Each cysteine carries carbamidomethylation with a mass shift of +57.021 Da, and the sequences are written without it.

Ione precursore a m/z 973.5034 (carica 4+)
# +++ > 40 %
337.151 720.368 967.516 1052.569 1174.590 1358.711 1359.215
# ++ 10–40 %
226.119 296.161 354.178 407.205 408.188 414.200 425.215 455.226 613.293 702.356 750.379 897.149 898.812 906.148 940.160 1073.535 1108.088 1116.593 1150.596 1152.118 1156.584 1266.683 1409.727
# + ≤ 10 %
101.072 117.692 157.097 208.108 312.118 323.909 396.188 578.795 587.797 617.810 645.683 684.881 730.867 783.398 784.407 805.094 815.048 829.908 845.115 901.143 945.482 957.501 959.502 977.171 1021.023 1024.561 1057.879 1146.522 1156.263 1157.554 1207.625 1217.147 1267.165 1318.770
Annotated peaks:
y10 1266.683
y17(2+) 967.516
y19(2+) +GL 1052.569
y20(2+) +Q 1116.593
y21(2+) +A 1152.118
y23(2+) +TQ[Deamidated] 1267.165
y23(3+) 845.115
y25(2+) +PS 1359.215
y26(2+) +T 1409.727
y26(3+) 940.160
y29(3+) +PQQ 1057.879
y32(3+) +PPT 1156.263
b2 +QP 226.119
b3 +Q 354.178
b4 +A 425.215
b7 +PPT 720.368
b9 +PQ 945.482
b10 +Q 1073.535
b11 +T 1174.590
y8-NH3 1024.561
y20-NH3(2+) 1108.088
y22-H2O(2+) 1207.625
b2-H2O 208.108
b3-NH3 337.151
b4-H2O 407.205
b4-NH3 408.188
b7-H2O 702.356
b11-H2O 1156.584
b11-NH3 1157.554
a1 101.072
internal-PPT 296.161
internal-QTPS 414.200
internal-TPQQ 455.226
Best hit: QPQAPPTPQQTPSTQ[Deamidated]AQGLPAQAQATPQHQQQLFLK
Match confidence: low
Other contenders: QPQAPPTPQQTPSTQAQGLPAQAQATPQHQQQLFLK at M+1 (very low)
Source protein: AP2-associated protein kinase 1 (AAK1, Q2M2I8); Position in protein: 435-470; Organism: Homo sapiens; Neutral mass: 3889.984 Da

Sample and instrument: organism=Homo sapiens. The study asks how loss of mitochondrial DNA affects the whole cell by comparing rho0 cells with their parental osteosarcoma line 143B.TK-. Proteome, phosphoproteome and ubiquitinome were quantified by SILAC with label-swap replicates, so each run holds a mix of both cell lines. Targeted metabolomics by MRM was done alongside. Proteins were proteolysed with trypsin. Fragment ions were generated by HCD.